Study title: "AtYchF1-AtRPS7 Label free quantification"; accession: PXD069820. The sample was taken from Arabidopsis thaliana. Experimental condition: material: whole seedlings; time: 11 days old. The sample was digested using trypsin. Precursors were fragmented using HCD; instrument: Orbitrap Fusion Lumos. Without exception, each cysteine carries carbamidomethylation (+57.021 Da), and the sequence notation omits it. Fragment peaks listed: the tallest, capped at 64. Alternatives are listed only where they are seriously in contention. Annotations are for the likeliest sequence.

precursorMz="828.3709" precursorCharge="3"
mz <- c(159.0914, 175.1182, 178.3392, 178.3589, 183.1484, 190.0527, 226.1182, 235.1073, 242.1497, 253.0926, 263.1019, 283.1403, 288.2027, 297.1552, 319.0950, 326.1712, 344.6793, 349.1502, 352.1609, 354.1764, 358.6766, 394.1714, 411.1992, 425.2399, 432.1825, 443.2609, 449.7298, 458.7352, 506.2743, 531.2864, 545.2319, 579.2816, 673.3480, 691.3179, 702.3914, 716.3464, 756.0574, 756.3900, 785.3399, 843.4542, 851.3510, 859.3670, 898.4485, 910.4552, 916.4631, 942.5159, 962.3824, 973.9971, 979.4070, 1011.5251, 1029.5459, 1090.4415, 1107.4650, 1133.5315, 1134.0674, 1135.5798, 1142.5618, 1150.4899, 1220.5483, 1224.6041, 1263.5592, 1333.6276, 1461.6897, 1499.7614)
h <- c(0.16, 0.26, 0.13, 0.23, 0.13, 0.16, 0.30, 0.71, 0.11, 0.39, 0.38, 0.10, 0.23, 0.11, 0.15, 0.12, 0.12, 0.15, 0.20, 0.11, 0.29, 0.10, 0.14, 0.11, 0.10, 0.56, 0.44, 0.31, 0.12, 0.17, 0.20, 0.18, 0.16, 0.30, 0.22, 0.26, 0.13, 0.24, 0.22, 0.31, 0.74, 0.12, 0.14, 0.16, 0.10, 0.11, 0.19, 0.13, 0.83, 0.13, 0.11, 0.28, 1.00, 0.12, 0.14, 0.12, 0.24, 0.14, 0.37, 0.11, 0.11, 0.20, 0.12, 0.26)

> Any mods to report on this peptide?
The answer is no.

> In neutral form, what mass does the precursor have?
2482.091 Da, from (m/z − 1.00728) × 3.

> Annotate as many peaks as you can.
175.1182: y1
226.1182: int(PQ)
235.1073: a2
242.1497: int(QL)
263.1019: b2
283.1403: int(GPQ)
288.2027: y2
349.1502: int(QGY)
354.1764: int(PQQ)
411.1992: int(GPQQ)
531.2864: y4
545.2319: y8-H2O++
691.3179: y5
851.3510: y6
962.3824: y7-NH3
979.4070: y7
1090.4415: y8-NH3
1107.4650: y8
1220.5483: y9
1263.5592: b11
1333.6276: y10
1461.6897: y11

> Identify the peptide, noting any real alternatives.
DFEGPQQGYQLLQQCCNELR
Confidence: very likely, 90%